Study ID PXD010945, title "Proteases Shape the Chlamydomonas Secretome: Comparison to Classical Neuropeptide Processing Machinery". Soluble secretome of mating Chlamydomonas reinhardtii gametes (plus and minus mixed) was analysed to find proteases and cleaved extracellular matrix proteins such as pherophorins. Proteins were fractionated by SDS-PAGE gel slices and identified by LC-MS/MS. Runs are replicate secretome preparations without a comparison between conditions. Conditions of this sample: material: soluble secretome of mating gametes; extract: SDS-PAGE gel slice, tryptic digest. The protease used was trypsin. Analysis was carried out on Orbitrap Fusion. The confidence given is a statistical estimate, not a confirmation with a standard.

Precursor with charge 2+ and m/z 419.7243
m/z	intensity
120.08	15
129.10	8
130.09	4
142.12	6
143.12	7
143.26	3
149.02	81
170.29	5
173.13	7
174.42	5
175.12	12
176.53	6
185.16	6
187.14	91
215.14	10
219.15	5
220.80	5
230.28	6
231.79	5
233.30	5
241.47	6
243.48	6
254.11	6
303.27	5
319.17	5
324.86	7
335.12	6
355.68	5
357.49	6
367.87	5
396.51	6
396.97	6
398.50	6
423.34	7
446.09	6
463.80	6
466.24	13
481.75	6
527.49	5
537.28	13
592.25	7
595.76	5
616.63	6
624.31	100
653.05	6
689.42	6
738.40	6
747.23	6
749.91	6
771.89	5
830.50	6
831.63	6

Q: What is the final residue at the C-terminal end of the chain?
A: R, that is, arginine.

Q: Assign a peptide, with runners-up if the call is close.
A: TLSAFSGR
Confidence: confident, 99%

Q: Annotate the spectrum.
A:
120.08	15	imm F
129.10	8	none
130.09	4	none
142.12	6	none
143.12	7	none
143.26	3	none
149.02	81	none
170.29	5	none
173.13	7	none
174.42	5	none
175.12	12	y1
176.53	6	none
185.16	6	none
187.14	91	a2
215.14	10	b2
219.15	5	none
220.80	5	none
230.28	6	none
231.79	5	none
233.30	5	none
241.47	6	none
243.48	6	none
254.11	6	none
303.27	5	none
319.17	5	y3
324.86	7	none
335.12	6	none
355.68	5	none
357.49	6	none
367.87	5	none
396.51	6	none
396.97	6	none
398.50	6	none
423.34	7	none
446.09	6	none
463.80	6	none
466.24	13	y4
481.75	6	none
527.49	5	none
537.28	13	y5
592.25	7	none
595.76	5	none
616.63	6	none
624.31	100	y6
653.05	6	none
689.42	6	none
738.40	6	none
747.23	6	none
749.91	6	none
771.89	5	none
830.50	6	none
831.63	6	none

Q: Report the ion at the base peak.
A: m/z 624.31 represents y6, namely the last 6 residues (SAFSGR), charge 1+.

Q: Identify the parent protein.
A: Spermatogenesis-associated protein 20-like TRX domain-containing protein (CHLRE_07g331250v5, A0A2K3DJW1), residues 938 to 945.